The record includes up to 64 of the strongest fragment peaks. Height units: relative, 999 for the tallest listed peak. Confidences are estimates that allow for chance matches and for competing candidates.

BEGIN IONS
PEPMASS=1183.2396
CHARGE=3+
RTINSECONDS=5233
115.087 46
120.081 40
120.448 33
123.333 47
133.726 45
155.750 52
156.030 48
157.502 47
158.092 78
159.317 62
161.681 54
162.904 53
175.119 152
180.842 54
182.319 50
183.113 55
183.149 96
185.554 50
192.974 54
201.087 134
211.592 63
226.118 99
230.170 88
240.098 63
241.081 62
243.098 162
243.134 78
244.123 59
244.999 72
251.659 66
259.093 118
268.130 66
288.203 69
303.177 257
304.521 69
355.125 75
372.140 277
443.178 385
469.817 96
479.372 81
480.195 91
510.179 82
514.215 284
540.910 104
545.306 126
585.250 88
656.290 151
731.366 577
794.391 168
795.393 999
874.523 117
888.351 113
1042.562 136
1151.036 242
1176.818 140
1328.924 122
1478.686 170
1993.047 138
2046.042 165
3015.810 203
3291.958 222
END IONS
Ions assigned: {"y1": 175.119, "y2": 303.177, "b2": 243.098, "b3": 372.140, "b4": 443.178, "b5": 514.215, "b6": 585.250, "b7": 656.290, "y1-NH3": 158.092}
Candidate sequences: {"(ac)-AEEAAAAEALESM(ox)SIAESSTPISTTPQLLSAEQR": 0.60, "anything else": 0.40}
Neutral mass: 3546.697 Da

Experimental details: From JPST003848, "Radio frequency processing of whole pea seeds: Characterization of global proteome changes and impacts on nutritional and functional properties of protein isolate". Sample from Lathyrus oleraceus subsp. oleraceus. The sample: material: seed protein isolate. Proteolytic enzyme: trypsin. Acquisition instrument: Q Exactive.